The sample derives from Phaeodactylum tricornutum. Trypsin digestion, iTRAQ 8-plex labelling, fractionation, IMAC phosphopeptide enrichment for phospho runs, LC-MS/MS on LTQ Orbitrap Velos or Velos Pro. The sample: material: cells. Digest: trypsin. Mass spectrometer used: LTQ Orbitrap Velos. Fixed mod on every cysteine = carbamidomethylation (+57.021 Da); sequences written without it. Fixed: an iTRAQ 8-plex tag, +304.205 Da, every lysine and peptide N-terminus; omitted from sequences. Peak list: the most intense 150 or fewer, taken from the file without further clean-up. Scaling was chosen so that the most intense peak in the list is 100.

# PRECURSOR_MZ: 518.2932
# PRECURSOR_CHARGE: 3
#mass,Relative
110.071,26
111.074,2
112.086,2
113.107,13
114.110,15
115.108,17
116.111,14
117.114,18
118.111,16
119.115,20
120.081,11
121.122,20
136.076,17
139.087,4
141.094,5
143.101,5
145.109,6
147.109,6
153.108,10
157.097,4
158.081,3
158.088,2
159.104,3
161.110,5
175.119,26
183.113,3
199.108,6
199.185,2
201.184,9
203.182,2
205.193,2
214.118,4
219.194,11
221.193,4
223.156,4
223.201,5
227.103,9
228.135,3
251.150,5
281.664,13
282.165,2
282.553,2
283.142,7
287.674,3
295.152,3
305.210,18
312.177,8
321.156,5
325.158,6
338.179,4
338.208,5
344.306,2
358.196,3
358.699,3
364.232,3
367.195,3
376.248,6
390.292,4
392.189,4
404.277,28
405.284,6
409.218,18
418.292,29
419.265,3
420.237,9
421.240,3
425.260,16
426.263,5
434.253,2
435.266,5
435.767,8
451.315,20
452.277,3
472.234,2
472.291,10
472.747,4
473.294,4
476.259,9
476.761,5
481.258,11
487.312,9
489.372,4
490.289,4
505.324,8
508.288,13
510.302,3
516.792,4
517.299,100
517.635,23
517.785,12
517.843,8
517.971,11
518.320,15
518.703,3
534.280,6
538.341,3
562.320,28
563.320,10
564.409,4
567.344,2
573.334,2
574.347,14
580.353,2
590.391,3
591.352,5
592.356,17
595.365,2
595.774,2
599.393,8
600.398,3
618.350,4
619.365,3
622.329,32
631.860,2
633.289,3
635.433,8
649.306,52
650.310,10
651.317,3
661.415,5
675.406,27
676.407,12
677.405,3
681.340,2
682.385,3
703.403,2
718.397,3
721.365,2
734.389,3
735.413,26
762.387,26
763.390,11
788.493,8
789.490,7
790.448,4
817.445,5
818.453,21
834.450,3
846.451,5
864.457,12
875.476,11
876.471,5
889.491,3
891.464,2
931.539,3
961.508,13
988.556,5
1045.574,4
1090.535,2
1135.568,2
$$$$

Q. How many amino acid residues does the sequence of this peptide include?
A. 11 residues long.

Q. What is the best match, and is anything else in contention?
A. ISSPELNVAYR, 99%

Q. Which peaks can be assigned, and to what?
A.
622.329,y(5)
418.292,b(1)
175.119,y(1)
735.413,y(6)
818.453,b(5)
119.115,reporter
121.122,reporter
117.114,reporter
305.210,tag ion
409.218,y(3)
136.076,Imm-Y
592.356,b(3)
115.108,reporter
118.111,reporter
114.110,reporter
116.111,reporter
574.347,b(3)-H2O
961.508,y(8)
113.107,reporter
508.288,y(4)
864.457,y(7)
481.258,y(8)^2
487.312,b(2)-H2O
505.324,b(2)
321.156,y(2)-NH3
846.451,y(7)-H2O
1045.574,b(7)
338.179,y(2)
392.189,y(3)-NH3
472.747,y(8)-NH3^2
931.539,b(6)
718.397,y(6)-NH3
112.086,Imm-R-NH3
1135.568,y(10)

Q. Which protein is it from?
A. magnesium chelatase (CHLH, B5Y3F4), residues 518 to 528.